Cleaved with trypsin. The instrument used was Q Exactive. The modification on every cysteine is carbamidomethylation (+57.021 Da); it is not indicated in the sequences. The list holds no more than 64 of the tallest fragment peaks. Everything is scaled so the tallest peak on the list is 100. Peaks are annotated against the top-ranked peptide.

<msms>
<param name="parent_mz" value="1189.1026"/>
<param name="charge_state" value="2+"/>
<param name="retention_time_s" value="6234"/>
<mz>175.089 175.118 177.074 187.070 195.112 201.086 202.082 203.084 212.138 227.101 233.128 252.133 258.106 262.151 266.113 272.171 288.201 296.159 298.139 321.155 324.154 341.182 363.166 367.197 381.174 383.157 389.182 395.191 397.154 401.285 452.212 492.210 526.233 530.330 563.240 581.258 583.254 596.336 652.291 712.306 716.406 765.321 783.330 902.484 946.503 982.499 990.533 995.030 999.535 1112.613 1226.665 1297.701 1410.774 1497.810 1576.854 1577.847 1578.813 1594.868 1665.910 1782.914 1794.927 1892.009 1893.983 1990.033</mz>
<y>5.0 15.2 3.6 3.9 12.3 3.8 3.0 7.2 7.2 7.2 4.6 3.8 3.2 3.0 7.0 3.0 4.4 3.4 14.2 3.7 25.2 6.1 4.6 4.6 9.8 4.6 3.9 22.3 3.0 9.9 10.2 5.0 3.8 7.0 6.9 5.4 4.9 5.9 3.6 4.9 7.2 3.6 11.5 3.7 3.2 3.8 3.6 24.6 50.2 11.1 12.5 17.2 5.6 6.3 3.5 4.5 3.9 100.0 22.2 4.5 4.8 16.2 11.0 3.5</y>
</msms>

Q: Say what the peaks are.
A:
ion	m/z
a2	175.09
y1	175.12
int. EG	187.07
int. PP	195.11
int. AE	201.09
b2	203.08
int. PE	227.10
int. GPP	252.13
int. AEG	258.11
y2	288.20
int. PEA	298.14
int. PPE	324.15
int. EGPP	381.17
int. PPEA	395.19
y3	401.29
y4	530.33
b6	583.25
int. PSLANL	596.34
y5	716.41
b8-18	765.32
b8	783.33
y6	902.48
y16^2	946.50
y7-17	982.50
y17^2	995.03
y7	999.54
y8	1112.61
y9	1226.67
y10	1297.70
y11	1410.77
y12	1497.81
y13-18	1576.85
y13-17	1577.85
y13	1594.87
y14	1665.91
y15	1794.93
y16	1892.01

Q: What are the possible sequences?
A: MAEGPPEAPSLANLPWWELLR
Estimated confidence: 99%

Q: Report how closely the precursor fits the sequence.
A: Theoretical m/z 1189.1041; mass error -1.3 ppm.

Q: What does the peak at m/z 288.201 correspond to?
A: You are looking at y2 at m/z 288.201, which corresponds to the last 2 residues (LR), charge 1+.

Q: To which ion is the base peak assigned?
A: Identity of m/z 1594.868: y13 - the last 13 residues (PSLANLPWWELLR), charge 1+.

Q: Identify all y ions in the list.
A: y1, y2, y3, y4, y5, y6, y7, y8, y9, y10, y11, y12, y13, y14, y15, y16 and y17.